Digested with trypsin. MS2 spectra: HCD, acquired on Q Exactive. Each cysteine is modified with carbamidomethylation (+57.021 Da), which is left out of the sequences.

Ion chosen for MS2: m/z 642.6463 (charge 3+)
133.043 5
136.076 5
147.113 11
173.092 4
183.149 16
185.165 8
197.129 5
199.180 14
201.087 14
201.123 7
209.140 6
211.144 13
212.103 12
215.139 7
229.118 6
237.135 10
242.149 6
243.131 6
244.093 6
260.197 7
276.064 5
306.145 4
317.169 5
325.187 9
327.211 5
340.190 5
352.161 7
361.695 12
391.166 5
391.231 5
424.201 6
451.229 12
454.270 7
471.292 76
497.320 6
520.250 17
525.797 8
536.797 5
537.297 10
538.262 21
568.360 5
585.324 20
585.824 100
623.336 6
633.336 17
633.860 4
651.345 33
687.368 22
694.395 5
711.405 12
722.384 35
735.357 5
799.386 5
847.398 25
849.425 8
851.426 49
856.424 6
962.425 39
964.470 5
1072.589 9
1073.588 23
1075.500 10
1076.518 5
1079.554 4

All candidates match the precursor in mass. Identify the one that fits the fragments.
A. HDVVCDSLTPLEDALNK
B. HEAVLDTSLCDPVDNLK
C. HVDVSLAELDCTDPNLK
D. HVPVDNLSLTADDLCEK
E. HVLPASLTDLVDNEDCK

C.

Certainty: very high, 99%
Fragment annotation:
m/z 471.292: y4+
m/z 851.426: b8+
m/z 962.425: y8+
m/z 722.384: b7+
m/z 651.345: b6+
m/z 847.398: y7+
m/z 687.368: y6+
m/z 538.262: b5+
m/z 520.250: b5-H2O+
m/z 633.336: b6-H2O+
m/z 201.087: int(AE)
m/z 451.229: b4+
m/z 212.103: int(PN)
m/z 361.695: b7++
m/z 147.113: y1+
m/z 237.135: b2+
m/z 1075.500: y9+
m/z 325.187: int(PNL)
m/z 352.161: b3+
m/z 201.123: int(SL)
m/z 454.270: y4-NH3+
m/z 260.197: y2+
m/z 424.201: y7++
m/z 229.118: int(LD)
m/z 209.140: a2+
m/z 276.064: int(DC)
m/z 317.169: b6-H2O++
m/z 133.043: Imm-C(cam)
m/z 173.092: int(AE-CO)